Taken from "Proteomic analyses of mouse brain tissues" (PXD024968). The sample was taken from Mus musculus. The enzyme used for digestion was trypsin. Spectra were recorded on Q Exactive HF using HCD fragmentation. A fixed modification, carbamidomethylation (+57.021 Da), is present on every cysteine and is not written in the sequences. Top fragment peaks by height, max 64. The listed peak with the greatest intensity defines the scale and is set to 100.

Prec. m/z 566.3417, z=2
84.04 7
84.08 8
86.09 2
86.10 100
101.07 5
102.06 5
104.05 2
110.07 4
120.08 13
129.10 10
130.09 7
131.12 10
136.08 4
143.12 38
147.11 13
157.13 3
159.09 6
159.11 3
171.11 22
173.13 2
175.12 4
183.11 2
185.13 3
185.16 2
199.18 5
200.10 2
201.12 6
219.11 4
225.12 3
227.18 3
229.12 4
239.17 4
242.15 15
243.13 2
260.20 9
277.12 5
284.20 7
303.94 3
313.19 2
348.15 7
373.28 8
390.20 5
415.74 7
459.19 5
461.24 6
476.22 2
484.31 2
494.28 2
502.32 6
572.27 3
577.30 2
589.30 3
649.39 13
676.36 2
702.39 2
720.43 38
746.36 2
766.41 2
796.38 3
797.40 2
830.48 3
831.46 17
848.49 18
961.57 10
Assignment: GLLQAFELLK
Confidence in the match: near certain
Calculated monoisotopic mass: 1130.6699 Da; Share of listed intensity explained: 81%; Bonds covered: 8 of 9; Protein match: Titin (Ttn, A2ASS6); Residues: 9493-9502; Organism: Mus musculus; Neutral mass: 1130.669 Da; Order not fixed by the main ion series: G1-L2
Peak annotations: Imm-E-18 at 84.04, Imm-K-17 at 84.08, Imm-L/I at 86.10, Imm-Q at 101.07, Imm-E at 102.06, Imm-F at 120.08, y1-18 at 129.10, y1-17 at 130.09, a2 at 143.12, y1 at 147.11, b2 at 171.11, internal LL-28 at 199.18, internal QA at 200.10, internal AF at 219.11, internal EL-18 at 225.12, internal LL at 227.18, internal LQ at 242.15, internal EL at 243.13, y2 at 260.20, internal FE at 277.12, b3 at 284.20, internal LQA at 313.19, internal AFE at 348.15, y3 at 373.28, internal FEL at 390.20, y7-18^2+ at 415.74, internal AFEL at 461.24, y4-18 at 484.31, y4 at 502.32, y5 at 649.39, y6 at 720.43, y7-18 at 830.48, y7-17 at 831.46, y7 at 848.49, y8 at 961.57